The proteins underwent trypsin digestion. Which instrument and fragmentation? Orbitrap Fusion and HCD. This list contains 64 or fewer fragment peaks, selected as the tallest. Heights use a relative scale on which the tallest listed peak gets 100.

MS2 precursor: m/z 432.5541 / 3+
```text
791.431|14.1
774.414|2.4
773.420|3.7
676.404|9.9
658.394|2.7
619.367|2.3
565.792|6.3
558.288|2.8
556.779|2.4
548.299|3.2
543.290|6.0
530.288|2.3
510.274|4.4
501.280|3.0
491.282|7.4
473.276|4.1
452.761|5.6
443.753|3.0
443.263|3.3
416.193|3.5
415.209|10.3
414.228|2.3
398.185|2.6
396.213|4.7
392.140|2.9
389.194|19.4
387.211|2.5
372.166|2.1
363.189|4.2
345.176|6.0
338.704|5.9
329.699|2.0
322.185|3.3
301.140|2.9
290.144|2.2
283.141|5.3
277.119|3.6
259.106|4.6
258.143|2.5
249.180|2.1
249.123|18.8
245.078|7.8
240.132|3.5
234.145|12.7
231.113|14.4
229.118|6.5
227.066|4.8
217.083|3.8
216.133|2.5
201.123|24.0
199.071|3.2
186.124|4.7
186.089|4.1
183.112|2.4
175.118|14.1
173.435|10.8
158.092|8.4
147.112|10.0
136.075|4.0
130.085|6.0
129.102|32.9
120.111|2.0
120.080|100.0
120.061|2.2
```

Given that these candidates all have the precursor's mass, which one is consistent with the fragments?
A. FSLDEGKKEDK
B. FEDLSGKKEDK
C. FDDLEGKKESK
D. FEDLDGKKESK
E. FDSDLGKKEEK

Which one? D, FEDLDGKKESK. How many b and y ions match? 2 for A, 8 for B, 7 for C, 13 for D and 1 for E.

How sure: 0.99
Peak identities: 147.11 = y1, 234.15 = y2, 363.19 = y3, 491.28 = y4, 619.37 = y5, 676.40 = y6, 338.70 = y6(2+), 791.43 = y7, 396.21 = y7(2+), 452.76 = y8(2+), 510.27 = y9(2+), 277.12 = b2, 392.14 = b3, 129.10 = y1-18, 130.09 = y1-17, 216.13 = y2-18, 345.18 = y3-18, 473.28 = y4-18, 658.39 = y6-18, 329.70 = y6-18(2+), 773.42 = y7-18, 774.41 = y7-17, 387.21 = y7-18(2+), 443.75 = y8-18(2+), 565.79 = y10-18(2+), 259.11 = b2-18, 249.12 = a2, 186.12 = GK internal, 199.07 = ES-18 internal, 201.12 = DL-28 internal, 217.08 = ES internal, 227.07 = ED-18 internal, 229.12 = DL internal, 245.08 = ED internal, 443.26 = GKKE internal, 120.08 = imm. F